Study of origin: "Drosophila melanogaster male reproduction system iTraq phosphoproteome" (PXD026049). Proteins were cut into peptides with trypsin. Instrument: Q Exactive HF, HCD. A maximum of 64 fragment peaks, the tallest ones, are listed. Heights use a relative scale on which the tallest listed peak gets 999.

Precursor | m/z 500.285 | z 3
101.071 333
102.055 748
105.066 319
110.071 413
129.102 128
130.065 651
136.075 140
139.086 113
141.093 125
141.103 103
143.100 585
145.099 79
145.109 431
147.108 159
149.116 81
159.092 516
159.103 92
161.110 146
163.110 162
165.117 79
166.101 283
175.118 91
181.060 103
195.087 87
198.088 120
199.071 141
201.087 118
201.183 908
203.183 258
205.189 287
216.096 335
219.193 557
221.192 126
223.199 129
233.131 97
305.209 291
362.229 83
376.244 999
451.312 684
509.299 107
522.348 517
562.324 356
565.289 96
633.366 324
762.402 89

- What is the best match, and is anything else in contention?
  [+304.2054]-AWAESQAK[+304.2054]
Estimated probability: 0.99
Lower-ranked matches: none in contention

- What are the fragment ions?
  376.244 b1 | 102.055 imm. E | 451.312 y1 | 522.348 y2 | 159.092 imm. W | 562.324 b2 | 101.071 imm. Q | 633.366 b3 | 305.209 tag ion | 762.402 b4

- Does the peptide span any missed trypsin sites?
  None.

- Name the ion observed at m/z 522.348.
  At m/z 522.348 the ion is y2, which denotes the last 2 residues (AK), charge 1+.

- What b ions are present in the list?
  b1, b2, b3 and b4.